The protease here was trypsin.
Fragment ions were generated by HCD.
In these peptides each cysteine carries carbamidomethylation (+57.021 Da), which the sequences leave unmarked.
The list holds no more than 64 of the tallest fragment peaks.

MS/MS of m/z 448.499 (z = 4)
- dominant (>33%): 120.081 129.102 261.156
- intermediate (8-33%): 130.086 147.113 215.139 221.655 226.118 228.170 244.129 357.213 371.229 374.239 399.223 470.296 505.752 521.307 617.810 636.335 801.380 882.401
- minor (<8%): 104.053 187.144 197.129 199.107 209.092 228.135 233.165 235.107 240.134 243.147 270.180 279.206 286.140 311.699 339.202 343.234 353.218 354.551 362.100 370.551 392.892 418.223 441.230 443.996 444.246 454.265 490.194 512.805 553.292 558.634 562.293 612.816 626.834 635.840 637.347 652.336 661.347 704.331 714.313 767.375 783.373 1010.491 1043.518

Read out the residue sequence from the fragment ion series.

The precursor ion at m/z 448.499 carries charge 4+, so its neutral mass is 1789.967 Da.

The y-ion series, read from the C-terminus, with a start of 19.018 (water plus a proton):
y1 147.113: +128.095 = K
y2 261.156: +114.043 = N
y3 374.239: +113.083 = L/I
y4 521.307: +147.068 = F
y5 636.335: +115.028 = D
y6 767.375: +131.040 = M
y7 882.401: +115.026 = D
y8 1010.491: +128.090 = K
Subtracting the last y ion from MH+: 780.48 = a gap (residues unknown)

b series (read from the N-terminus; start 1.007, a proton):
b2 228.170: +227.163 = a mass that would fit K + V
b3 357.213: +129.043 = E
b4 470.296: +113.083 = L/I

The complement of y 1010.491 lies 311.19 from b 470.296: a gap (residues unknown)

From these steps alone: <gap 227.163>EL<gap 311.19>KDMDFLNK. L stands for leucine or isoleucine, which have the same mass.

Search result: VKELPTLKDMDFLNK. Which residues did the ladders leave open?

227.163 Da is VK, whose residues add up to 227.163.
311.19 Da is PTL, whose residues add up to 311.185.
The whole peptide comes to 1789.965 Da, against 1789.967 measured.

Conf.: 99%
Assignments: {"immonium M": 104.053, "immonium F": 120.081, "y1-H2O+": 129.102, "y1-NH3+": 130.086, "y1+": 147.113, "int(TL-CO)": 187.144, "int(TL-H2O)": 197.129, "int(PT)": 199.107, "int(TL)": 215.139, "int(LN)": 228.135, "b2+": 228.170, "y2-H2O+": 243.147, "y2-NH3+": 244.129, "y2+": 261.156, "b3-H2O+": 339.202, "int(TLK)": 343.234, "int(KEL-H2O)": 353.218, "b3+": 357.213, "int(DMD)": 362.100, "int(KEL)": 371.229, "y3+": 374.239, "y11+++": 441.230, "parent-H2O++++": 443.996, "parent-NH3++++": 444.246, "b4+": 470.296, "int(KDMD)": 490.194, "y8++": 505.752, "b9++": 512.805, "y4+": 521.307, "y9-H2O++": 553.292, "y9++": 562.293, "y10++": 612.816, "b11-H2O++": 626.834, "b11++": 635.840, "y5+": 636.335, "y11-H2O++": 652.336, "y11++": 661.347, "y6+": 767.375, "y7+": 882.401, "y8+": 1010.491}